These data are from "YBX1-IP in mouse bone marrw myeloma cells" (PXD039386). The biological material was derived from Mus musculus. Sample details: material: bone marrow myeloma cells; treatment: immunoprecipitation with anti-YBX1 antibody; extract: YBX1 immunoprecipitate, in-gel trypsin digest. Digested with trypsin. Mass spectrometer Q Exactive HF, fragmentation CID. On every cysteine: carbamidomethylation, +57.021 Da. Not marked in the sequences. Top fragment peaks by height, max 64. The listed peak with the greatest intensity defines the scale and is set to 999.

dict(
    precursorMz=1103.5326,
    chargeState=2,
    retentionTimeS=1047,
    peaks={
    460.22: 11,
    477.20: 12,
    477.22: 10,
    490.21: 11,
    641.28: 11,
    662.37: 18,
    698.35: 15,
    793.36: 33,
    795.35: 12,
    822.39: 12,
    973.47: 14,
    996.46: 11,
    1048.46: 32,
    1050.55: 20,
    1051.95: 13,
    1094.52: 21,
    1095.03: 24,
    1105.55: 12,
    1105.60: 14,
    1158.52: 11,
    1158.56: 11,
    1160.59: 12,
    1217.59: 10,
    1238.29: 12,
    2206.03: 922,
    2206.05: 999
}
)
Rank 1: KSTCSSAAPSAPAPAMTISENK
How sure: 0.90
Elemental formula: C90H152N26O34S2
Precursor mass error: +4.6 ppm
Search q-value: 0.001
Order taken from the database: K1-C4, S5-A8, P9-A11, P12-A15, M16-I18, S19-E20, N21-K22
What each peak is: 477.20 -> b4 | 477.22 -> y4 | 698.35 -> y14-H2O 2+ | 793.36 -> b8 | 822.39 -> y7 | 973.47 -> b20 2+ | 1048.46 -> b11 | 1094.52 -> parent-H2O 2+ | 1158.56 -> y11 | 2206.03 -> parent